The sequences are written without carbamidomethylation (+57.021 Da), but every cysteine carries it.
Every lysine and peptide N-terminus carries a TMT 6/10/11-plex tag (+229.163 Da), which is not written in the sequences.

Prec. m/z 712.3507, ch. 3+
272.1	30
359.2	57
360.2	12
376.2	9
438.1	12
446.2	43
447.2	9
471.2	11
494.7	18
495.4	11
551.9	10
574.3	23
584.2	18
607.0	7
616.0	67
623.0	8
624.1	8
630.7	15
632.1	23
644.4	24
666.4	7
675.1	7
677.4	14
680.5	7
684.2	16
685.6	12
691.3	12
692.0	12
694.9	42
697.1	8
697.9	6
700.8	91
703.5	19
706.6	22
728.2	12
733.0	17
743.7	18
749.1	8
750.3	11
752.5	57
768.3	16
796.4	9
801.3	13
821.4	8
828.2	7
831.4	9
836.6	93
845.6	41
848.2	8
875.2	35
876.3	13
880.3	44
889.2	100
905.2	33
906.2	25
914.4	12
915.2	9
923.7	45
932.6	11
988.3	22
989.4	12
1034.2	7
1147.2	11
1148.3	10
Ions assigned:
272.1 → y2 +PR
359.2 → y3 +S
446.2 → y4 +S
632.1 → y5 +W
848.2 → y7 +DT
905.2 → y8 +G
1147.2 → y10 +NQ
574.3 → y10++
630.7 → y11++ +L
728.2 → b6
875.2 → b7 +F
988.3 → b8 +L
616.0 → b10++ +NQ
644.4 → b11++ +G
752.5 → b13++ +DT
845.6 → b14++ +W
889.2 → b15++ +S
932.6 → b16++ +S
733.0 → y13++ or y6
360.2 → y3 isotope
447.2 → y4 isotope
989.4 → b8 isotope
1148.3 → y10 isotope
What it could be: {"GPADTGFLNQGDTWSSPR": "99%"}
Elemental formula: C90[13C]4H140N25[15N]O31
Explained intensity: 48%
Backbone bonds with an ion: 9 of 17
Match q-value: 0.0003
Protein match: PH and SEC7 domain-containing protein 1 (Psd, Q5DTT2)

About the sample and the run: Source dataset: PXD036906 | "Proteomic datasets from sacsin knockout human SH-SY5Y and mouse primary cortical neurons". Source species: Mus musculus. Digestion protease: trypsin. For these spectra the fragmentation method was CID. Expect fragment mass errors of up to 0.5 m/z.